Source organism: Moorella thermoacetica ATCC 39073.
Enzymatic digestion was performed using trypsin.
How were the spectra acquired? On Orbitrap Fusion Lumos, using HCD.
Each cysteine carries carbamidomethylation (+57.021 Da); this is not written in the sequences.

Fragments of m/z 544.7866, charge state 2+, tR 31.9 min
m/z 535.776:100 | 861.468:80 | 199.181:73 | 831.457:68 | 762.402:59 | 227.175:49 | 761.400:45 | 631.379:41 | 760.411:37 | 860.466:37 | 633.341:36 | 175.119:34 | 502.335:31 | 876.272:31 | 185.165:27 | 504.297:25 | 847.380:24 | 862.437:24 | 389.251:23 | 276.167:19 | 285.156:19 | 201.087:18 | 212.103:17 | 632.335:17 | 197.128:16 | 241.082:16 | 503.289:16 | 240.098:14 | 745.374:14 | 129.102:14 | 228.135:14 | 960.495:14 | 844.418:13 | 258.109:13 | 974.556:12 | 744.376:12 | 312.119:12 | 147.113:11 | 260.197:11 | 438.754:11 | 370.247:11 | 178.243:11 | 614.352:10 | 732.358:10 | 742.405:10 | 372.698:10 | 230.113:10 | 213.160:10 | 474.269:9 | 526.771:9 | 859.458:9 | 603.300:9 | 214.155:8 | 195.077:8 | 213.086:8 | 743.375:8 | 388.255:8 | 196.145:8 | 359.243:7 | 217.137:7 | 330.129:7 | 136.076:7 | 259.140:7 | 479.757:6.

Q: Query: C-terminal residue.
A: R, that is, arginine.

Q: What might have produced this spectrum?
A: QEAEELITR
Estimated confidence: 0.90
Could also be: -

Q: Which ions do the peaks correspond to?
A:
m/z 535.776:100 prec-H2O++ | 861.468:80 ? | 199.181:73 ? | 831.457:68 y7 | 762.402:59 ? | 227.175:49 ? | 761.400:45 ? | 631.379:41 y5 | 760.411:37 ? | 860.466:37 ? | 633.341:36 ? | 175.119:34 y1 | 502.335:31 y4 | 876.272:31 ? | 185.165:27 ? | 504.297:25 ? | 847.380:24 ? | 862.437:24 ? | 389.251:23 y3 | 276.167:19 y2 | 285.156:19 ? | 201.087:18 ? | 212.103:17 ? | 632.335:17 ? | 197.128:16 ? | 241.082:16 b2-NH3 | 503.289:16 ? | 240.098:14 b2-H2O | 745.374:14 ? | 129.102:14 ? | 228.135:14 ? | 960.495:14 y8 | 844.418:13 ? | 258.109:13 b2 | 974.556:12 ? | 744.376:12 ? | 312.119:12 b3-NH3 | 147.113:11 ? | 260.197:11 ? | 438.754:11 ? | 370.247:11 ? | 178.243:11 ? | 614.352:10 y5-NH3 | 732.358:10 ? | 742.405:10 y6-H2O | 372.698:10 ? | 230.113:10 a2 | 213.160:10 ? | 474.269:9 ? | 526.771:9 ? | 859.458:9 ? | 603.300:9 ? | 214.155:8 ? | 195.077:8 ? | 213.086:8 ? | 743.375:8 ? | 388.255:8 ? | 196.145:8 ? | 359.243:7 ? | 217.137:7 ? | 330.129:7 internal EAE | 136.076:7 ? | 259.140:7 y2-NH3 | 479.757:6 ?.
Apparently also in the isolation window: QIDEEDLAR, 2+, precursor 544.76. Ions: 359.243 (y3), 474.269 (y4), 732.358 (y6), 847.380 (y7)